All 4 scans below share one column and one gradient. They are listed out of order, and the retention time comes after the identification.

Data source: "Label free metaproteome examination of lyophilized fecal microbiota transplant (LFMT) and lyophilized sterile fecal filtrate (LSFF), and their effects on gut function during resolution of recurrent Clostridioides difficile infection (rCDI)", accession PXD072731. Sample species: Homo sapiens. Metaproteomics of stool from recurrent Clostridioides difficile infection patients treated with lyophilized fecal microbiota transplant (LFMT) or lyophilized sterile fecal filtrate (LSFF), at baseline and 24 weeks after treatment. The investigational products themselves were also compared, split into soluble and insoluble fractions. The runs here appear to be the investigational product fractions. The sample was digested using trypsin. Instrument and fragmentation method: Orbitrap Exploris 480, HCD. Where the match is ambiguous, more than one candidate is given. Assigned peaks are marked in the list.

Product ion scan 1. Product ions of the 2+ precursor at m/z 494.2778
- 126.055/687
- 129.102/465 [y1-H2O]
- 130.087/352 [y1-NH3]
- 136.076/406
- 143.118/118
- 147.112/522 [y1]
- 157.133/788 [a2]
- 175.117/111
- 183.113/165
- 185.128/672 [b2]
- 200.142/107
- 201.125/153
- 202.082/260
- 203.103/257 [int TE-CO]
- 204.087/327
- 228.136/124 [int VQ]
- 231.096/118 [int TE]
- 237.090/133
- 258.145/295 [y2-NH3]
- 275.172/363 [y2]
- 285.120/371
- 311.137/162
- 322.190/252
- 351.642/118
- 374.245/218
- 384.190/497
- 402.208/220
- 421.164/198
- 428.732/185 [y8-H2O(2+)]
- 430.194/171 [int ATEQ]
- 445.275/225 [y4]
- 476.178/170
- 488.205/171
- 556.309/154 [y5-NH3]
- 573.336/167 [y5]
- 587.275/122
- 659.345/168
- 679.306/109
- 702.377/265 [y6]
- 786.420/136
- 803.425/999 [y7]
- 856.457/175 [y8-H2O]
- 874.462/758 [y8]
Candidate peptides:
- IATEQAVQK, 99%
Eluted at 13.2 min

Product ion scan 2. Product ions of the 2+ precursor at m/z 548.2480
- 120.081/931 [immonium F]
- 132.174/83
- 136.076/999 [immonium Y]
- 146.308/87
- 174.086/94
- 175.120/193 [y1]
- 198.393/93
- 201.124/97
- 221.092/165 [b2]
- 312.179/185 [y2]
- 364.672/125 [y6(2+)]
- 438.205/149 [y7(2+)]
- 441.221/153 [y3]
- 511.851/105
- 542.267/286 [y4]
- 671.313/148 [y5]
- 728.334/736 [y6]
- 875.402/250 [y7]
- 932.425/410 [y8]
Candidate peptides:
- YGFGETEHR, 99%
Eluted at 31.0 min

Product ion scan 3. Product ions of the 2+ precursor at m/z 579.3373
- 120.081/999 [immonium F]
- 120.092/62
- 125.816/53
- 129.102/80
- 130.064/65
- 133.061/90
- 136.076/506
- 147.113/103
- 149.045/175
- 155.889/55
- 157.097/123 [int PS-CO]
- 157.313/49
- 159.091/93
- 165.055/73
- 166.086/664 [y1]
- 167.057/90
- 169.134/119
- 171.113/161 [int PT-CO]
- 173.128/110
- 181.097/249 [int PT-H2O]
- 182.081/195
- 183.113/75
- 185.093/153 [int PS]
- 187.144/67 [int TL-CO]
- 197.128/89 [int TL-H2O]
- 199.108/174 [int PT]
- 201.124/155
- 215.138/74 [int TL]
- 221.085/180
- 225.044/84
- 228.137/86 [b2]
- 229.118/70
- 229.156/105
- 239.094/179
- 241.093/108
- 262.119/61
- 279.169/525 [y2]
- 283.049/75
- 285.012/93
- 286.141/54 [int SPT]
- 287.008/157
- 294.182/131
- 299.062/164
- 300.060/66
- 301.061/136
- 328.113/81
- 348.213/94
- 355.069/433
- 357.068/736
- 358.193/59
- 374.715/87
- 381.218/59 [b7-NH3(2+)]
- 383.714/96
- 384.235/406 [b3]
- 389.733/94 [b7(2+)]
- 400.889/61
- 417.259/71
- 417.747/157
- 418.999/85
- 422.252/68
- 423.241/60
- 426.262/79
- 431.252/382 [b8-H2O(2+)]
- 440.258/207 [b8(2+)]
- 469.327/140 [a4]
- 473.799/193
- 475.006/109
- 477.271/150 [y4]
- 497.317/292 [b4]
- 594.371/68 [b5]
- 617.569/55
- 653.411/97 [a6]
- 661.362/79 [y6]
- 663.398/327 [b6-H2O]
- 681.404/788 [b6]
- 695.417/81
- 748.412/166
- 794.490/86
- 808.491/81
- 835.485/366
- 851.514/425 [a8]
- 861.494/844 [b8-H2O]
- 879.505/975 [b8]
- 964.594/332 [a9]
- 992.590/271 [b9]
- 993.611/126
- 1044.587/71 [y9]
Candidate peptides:
- LNRIPSPTLF, 99%
Eluted at 44.6 min

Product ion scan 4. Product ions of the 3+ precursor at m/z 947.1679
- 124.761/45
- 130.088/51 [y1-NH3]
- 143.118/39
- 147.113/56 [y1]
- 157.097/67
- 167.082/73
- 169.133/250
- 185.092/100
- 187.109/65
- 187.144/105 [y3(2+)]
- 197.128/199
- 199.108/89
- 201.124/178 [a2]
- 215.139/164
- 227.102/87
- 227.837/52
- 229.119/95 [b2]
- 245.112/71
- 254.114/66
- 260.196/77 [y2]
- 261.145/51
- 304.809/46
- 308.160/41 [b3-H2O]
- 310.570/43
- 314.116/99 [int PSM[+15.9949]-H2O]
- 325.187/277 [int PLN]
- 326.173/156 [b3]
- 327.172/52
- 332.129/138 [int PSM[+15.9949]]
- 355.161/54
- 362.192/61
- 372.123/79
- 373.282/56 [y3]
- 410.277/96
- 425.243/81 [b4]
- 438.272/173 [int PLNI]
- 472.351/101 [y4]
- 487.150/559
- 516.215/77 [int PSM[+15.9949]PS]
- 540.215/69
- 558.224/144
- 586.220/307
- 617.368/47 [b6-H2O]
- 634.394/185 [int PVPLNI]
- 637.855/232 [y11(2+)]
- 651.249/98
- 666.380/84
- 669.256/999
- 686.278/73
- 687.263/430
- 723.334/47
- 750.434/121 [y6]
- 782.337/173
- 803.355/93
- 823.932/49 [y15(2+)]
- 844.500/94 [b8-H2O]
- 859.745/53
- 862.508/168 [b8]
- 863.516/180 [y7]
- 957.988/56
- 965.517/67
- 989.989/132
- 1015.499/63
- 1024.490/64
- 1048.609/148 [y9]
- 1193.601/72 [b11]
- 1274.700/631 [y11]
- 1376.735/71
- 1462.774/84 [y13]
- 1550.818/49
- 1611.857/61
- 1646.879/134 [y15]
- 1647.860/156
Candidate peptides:
- EVPVPLNIPSM[+15.9949]PSSTPEGQLYDVLIK, 98%
Eluted at 57.2 min